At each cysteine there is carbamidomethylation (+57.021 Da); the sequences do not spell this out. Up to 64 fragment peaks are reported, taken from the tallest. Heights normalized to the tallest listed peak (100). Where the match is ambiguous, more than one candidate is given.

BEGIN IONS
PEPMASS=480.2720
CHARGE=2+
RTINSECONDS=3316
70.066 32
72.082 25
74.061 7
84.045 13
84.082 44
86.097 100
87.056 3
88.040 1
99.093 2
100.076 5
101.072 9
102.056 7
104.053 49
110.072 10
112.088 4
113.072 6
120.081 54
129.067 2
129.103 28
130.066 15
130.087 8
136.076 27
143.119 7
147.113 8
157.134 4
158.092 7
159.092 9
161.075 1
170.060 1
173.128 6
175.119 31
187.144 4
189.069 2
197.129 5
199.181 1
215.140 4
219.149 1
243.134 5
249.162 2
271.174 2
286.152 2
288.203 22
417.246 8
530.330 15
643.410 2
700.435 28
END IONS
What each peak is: E-H2O immonium at 84.05 | L/I immonium at 86.10 | a2 at 101.07 | E immonium at 102.06 | M immonium at 104.05 | R-NH3 immonium at 112.09 | b2 at 129.07 | y1-NH3 at 158.09 | int GM-CO at 161.08 | y1 at 175.12 | int GM at 189.07 | int IE-CO at 215.14 | int IE at 243.13 | y2-NH3 at 271.17 | y2 at 288.20 | y3 at 417.25 | y4 at 530.33 | y5 at 643.41 | y6 at 700.44
Proposed peptides:
- AGMGLIELR [99%]
Molecular formula: C41H74N12O12S
Calculated monoisotopic mass: 958.5270 Da
Precursor mass error: +2.6 ppm
Intensity explained: 49%
Bond coverage: 7 of 8
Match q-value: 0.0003
Precursor neutral mass: 958.529 Da
Residues whose order the peaks leave open: A1-G2

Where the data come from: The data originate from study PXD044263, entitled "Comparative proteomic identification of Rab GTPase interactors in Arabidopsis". The sample under study is from Arabidopsis thaliana. Sample details: strain: Col-0; material: roots; treatment: naphthyl acetic acid; dose: 5 µM; time: 3 days after treatment (17 days growth); medium: 0.3x Murashige and Skoog, 1% sucrose, liquid; extract: anti-GFP co-immunoprecipitation of crosslinked microsomes. Protease: trypsin. Mass spectrometer: Q Exactive.